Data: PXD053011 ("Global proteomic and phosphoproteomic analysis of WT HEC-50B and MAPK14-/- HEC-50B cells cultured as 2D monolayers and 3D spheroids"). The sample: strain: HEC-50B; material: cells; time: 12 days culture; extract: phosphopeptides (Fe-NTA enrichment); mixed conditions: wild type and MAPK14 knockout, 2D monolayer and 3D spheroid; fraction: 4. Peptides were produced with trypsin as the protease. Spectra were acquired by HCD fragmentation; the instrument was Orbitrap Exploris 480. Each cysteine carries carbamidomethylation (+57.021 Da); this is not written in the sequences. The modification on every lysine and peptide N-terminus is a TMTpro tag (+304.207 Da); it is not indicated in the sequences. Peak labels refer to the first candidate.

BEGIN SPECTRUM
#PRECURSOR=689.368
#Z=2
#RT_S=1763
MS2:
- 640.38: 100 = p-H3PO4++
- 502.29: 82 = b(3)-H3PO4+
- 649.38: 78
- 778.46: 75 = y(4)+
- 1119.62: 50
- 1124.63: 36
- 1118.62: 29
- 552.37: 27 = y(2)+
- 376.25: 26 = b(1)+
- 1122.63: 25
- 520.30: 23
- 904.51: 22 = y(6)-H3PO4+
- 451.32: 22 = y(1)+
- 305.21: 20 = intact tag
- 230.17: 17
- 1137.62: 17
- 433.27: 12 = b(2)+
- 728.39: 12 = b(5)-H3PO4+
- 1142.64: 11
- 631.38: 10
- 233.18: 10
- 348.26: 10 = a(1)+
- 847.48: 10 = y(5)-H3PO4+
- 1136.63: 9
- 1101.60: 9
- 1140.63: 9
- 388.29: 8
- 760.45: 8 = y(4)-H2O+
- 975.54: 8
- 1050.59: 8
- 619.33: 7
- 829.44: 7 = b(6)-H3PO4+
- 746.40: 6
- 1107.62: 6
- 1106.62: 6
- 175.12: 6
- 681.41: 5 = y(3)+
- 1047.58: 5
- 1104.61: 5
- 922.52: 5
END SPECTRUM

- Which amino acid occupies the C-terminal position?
  Lysine (K)

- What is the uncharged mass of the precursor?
  Computed: 1376.721 Da. Method: (m/z − 1.00728) × 2.

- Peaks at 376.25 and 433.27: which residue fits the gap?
  Peak-to-peak difference 57.02; matches glycine (G), residue mass 57.02.

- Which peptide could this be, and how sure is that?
  AGS(+79.97)PETK [0.99]